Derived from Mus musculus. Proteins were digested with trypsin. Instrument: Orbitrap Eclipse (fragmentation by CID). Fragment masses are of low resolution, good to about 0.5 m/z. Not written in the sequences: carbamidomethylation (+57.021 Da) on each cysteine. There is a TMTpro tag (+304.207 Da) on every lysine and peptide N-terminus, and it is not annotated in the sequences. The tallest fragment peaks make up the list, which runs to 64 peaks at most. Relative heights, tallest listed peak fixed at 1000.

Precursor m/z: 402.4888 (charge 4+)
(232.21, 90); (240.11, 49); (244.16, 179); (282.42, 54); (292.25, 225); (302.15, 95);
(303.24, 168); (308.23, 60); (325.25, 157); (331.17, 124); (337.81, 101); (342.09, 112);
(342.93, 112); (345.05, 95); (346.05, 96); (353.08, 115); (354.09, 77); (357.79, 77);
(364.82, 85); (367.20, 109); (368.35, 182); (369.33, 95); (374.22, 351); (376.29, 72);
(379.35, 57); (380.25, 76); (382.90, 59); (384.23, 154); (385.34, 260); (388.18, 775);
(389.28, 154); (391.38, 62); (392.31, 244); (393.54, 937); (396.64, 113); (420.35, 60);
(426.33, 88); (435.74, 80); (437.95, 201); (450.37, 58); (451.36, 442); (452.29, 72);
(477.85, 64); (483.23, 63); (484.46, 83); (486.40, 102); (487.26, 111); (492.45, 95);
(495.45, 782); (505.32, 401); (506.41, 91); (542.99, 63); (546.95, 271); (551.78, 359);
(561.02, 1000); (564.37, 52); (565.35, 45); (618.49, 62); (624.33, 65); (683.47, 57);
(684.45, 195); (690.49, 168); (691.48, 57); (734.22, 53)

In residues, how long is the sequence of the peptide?
The peptide has 12 residues.

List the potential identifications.
1) SLLDHLHVGVGR [0.99]

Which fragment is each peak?
mz,ion
232.21,y2
331.17,y3
388.18,y4
487.26,y5
624.33,y6
437.95,y8 2+
495.45,y9 2+
551.78,y10 2+
392.31,b1
505.32,b2
618.49,b3
435.74,b5 2+
492.45,b6 2+
561.02,b7 2+
374.22,b7 3+
389.28,y4 13C
506.41,b2 13C

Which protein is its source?
Metal cation symporter ZIP14 (Slc39a14, Q75N73), residues 62 to 73.

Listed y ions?
y2, y3, y4, y5, y6, y8, y9 and y10.

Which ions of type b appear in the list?
b1, b2, b3, b5, b6 and b7.